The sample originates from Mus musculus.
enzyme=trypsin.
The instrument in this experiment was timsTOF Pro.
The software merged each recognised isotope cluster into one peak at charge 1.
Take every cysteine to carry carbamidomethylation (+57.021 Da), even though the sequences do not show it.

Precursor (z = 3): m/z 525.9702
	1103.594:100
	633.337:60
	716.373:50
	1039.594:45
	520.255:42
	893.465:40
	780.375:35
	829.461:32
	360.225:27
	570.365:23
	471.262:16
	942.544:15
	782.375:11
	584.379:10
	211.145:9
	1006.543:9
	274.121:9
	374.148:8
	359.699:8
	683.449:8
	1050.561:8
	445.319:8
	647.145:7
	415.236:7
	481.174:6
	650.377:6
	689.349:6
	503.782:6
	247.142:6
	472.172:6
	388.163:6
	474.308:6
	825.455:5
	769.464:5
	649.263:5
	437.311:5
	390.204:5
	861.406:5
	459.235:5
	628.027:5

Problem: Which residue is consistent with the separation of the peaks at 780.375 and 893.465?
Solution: The gap is 113.090, which matches leucine or isoleucine (L/I), residue mass 113.084.

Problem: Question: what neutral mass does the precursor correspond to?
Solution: Evaluating 3 × (m/z − 1.00728) gives 1574.889 Da.

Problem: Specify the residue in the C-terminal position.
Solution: Lysine, i.e. K.

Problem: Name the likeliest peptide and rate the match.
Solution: IVFIPLLM[Oxidation]LCNVK (firm, 99%)

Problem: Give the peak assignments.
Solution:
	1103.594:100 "y9"
	633.337:60 "y5"
	716.373:50 "y6-CH4SO"
	1039.594:45 "y9-CH4SO"
	520.255:42 "y4"
	893.465:40 "y7"
	780.375:35 "y6"
	829.461:32 "y7-CH4SO"
	360.225:27 "b3"
	570.365:23 "b5"
	471.262:16 "internal-PLLM[Oxidation]"
	942.544:15 "y8-CH4SO"
	782.375:11 "unknown"
	584.379:10 "unknown"
	211.145:9 "internal-IP"
	1006.543:9 "y8"
	274.121:9 "internal-LC"
	374.148:8 "internal-CNV"
	359.699:8 "unknown"
	683.449:8 "b6"
	1050.561:8 "unknown"
	445.319:8 "unknown"
	647.145:7 "unknown"
	415.236:7 "unknown"
	481.174:6 "unknown"
	650.377:6 "unknown"
	689.349:6 "unknown"
	503.782:6 "unknown"
	247.142:6 "internal-VF"
	472.172:6 "unknown"
	388.163:6 "internal-LCN"
	474.308:6 "unknown"
	825.455:5 "unknown"
	769.464:5 "unknown"
	649.263:5 "unknown"
	437.311:5 "internal-IPLL"
	390.204:5 "unknown"
	861.406:5 "unknown"
	459.235:5 "unknown"
	628.027:5 "unknown"

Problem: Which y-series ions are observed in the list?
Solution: y4, y5, y6, y7, y8 and y9.

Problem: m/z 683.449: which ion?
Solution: m/z 683.449, ion b6, the first 6 residues (IVFIPL), charge 1+.

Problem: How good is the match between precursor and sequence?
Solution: The theoretical value, m/z 525.9716, yields a relative error of -2.6 ppm.

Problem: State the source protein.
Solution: Equilibrative nucleoside transporter 1 (Slc29a1, Q9JIM1), residues 369 to 381.